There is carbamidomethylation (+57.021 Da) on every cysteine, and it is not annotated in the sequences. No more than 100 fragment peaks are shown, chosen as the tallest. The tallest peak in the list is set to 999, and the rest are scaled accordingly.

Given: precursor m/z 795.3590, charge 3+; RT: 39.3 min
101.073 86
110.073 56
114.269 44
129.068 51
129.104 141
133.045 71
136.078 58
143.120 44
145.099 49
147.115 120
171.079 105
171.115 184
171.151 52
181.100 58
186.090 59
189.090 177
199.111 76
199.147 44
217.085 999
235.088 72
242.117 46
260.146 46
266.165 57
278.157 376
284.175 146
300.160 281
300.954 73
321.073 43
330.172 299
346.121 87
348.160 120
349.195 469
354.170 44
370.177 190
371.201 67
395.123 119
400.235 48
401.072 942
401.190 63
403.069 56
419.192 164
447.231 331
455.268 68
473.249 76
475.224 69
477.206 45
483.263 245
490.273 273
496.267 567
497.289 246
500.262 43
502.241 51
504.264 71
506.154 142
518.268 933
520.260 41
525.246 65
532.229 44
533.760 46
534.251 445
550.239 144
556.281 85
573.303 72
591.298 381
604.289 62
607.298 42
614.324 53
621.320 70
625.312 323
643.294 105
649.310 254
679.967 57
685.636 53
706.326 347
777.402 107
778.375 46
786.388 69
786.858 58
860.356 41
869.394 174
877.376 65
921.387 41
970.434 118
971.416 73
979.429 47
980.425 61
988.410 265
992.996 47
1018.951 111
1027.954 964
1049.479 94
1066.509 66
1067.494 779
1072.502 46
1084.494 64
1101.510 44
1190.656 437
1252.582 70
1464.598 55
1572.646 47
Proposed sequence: TDLPGSQICCGQPTYN[Deamidated]SGYHK, secure, 99%
Elemental formula: C100H150N28O36S2 | Theoretical neutral mass: 2383.0209 Da | Error: +14.4 ppm | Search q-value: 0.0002 | From protein: Iron-sulfur oxidase component (lutA, A0A1D2K8Z4) | Protein positions: 33-53 | Precursor neutral mass: 2383.055 Da | Residues the ladder does not order: T1-D2, G5-I8, G11-Q12, G18-Y19
Peak assignments:
* 101.073 = Imm-Q
* 110.073 = Imm-H
* 129.104 = y1-H2O
* 133.045 = Imm-C(cam)
* 136.078 = Imm-Y
* 147.115 = y1
* 189.090 = a2
* 217.085 = b2
* 242.117 = internal-PGS
* 266.165 = y2-H2O
* 284.175 = y2
* 330.172 = b3
* 346.121 = internal-CGQ
* 370.177 = internal-PGSQ
* 477.206 = y8-NH3^2
* 483.263 = internal-PGSQI
* 504.264 = y4
* 506.154 = internal-CCGQ
* 525.246 = y9-H2O^2
* 534.251 = y9^2
* 591.298 = y5
* 643.294 = internal-PGSQIC
* 685.636 = y18^3
* 706.326 = y6
* 869.394 = y7
* 970.434 = y8
* 979.429 = y17^2
* 1018.951 = y18-H2O^2
* 1027.954 = y18^2
* 1049.479 = y9-H2O
* 1067.494 = y9
* 1084.494 = y19^2
* 1252.582 = y11
* 1572.646 = y13

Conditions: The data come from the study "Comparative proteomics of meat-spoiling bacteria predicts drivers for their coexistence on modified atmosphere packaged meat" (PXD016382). Experimental condition: material: bacterial cells; medium: meat simulation medium; time: exponential growth phase. The proteins underwent trypsin digestion. Mass spectrometer Q Exactive HF-X, fragmentation HCD.